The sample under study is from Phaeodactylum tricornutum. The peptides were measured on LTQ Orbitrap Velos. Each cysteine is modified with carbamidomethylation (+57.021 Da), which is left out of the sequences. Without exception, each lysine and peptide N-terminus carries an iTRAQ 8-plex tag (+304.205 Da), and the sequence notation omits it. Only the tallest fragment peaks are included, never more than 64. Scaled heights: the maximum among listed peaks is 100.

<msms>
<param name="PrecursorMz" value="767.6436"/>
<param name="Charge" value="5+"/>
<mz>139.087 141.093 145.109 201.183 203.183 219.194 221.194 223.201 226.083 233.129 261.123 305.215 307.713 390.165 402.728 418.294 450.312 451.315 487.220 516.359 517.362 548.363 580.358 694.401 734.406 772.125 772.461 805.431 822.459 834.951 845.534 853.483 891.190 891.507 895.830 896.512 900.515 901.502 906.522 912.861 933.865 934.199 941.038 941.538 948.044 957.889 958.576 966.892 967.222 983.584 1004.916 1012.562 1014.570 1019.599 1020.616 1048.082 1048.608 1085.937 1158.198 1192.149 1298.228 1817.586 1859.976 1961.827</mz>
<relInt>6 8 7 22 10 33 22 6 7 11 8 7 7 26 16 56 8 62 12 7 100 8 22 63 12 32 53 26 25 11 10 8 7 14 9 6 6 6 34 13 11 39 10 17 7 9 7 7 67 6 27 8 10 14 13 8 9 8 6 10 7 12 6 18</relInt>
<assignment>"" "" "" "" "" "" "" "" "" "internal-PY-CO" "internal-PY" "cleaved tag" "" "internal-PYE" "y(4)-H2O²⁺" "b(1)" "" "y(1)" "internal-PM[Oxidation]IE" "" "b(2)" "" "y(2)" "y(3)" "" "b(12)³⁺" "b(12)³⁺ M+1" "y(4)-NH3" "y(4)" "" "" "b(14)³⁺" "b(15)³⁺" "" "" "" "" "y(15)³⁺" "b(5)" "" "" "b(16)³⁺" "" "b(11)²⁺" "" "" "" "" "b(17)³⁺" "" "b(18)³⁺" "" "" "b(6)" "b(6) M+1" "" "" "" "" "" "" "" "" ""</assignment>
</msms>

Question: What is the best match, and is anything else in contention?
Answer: LVPYEIISDKDKPM[Oxidation]IEVIQNEK, 90% / LVPYEIISDKDKP[Oxidation]MIEVIQNEK, 10%

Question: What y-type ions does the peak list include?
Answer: y1, y2, y3, y4 and y15.

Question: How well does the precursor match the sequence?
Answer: theoretical_mz=767.6460; error=-3.1 ppm.